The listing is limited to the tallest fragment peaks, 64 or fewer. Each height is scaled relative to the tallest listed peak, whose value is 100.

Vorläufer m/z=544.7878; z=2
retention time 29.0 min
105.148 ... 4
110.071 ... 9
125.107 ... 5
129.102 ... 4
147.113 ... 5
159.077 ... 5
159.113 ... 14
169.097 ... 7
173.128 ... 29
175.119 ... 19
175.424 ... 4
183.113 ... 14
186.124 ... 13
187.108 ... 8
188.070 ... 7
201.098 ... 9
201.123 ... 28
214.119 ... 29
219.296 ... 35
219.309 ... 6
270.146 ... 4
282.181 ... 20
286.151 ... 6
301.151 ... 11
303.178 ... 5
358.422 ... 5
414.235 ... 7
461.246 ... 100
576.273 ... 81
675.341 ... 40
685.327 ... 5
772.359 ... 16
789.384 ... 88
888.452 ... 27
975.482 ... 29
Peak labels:
ion	m/z
y(1) +R	175.119
y(2) +Q	303.178
y(4) +GT	461.246
y(5) +D	576.273
y(6) +V	675.341
y(7) +N	789.384
y(8) +V	888.452
y(9) +S	975.482
b(2) +LS	201.123
b(4) +VN	414.235
y(2)-NH3	286.151
y(7)-NH3	772.359
b(2)-H2O	183.113
b(3)-H2O	282.181
a(2)	173.128
internal GT	159.077
internal SV-CO	159.113
internal SV-H2O	169.097
internal VN-CO	186.124
internal SV	187.108
internal VN	214.119
internal SVN	301.151
Match: LSVNVDGTQR (prob. 99%)
PTMs: none
Chemical formula: C44H77N15O17
Mass error: -1.0 ppm
Bonds covered: 8 of 9
Neutral mass: 1087.561 Da
Cleavage: one end was not made by the enzyme

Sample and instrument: Organism(s): Mus musculus. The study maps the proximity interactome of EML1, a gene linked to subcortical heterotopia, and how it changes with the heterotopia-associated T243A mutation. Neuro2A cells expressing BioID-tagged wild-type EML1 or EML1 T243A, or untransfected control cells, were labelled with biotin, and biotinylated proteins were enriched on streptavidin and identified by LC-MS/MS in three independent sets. Sample details: strain: Neuro2A; material: cells; genotype: BioID-EML1 T243A mutant; treatment: biotin; dose: 0.05 mM; extract: streptavidin pull-down of biotinylated proteins. Cleaved with trypsin. Instrument and fragmentation method: Q Exactive, HCD.